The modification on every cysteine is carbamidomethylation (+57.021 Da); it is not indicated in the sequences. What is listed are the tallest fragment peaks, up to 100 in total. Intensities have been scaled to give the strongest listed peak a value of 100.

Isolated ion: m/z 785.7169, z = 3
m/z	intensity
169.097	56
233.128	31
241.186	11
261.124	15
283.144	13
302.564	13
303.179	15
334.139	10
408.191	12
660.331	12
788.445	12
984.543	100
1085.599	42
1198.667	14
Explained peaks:
* 984.543 = y_9
* 169.097 = b_2
* 1085.599 = y_10
* 233.128 = int PY-CO
* 261.124 = int PY
* 303.179 = y_3
* 1198.667 = y_11
* 408.191 = int PYF
* 660.331 = y_6
* 334.139 = int FEG
Suggested sequence: APYFEGMTMELTPVKDIEGAR
Match confidence: 90%
Chemical formula: C104H163N25O33S2
Error: +0.1 ppm
Share of listed intensity explained: 86%
Observed mass: 2354.129 Da

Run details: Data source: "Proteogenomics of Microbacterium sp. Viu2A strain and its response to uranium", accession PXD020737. Species of origin: Microbacterium sp. Sample conditions: strain: Viu2A. The peptides come from proteins digested with trypsin. The instrument in this experiment was Q Exactive HF.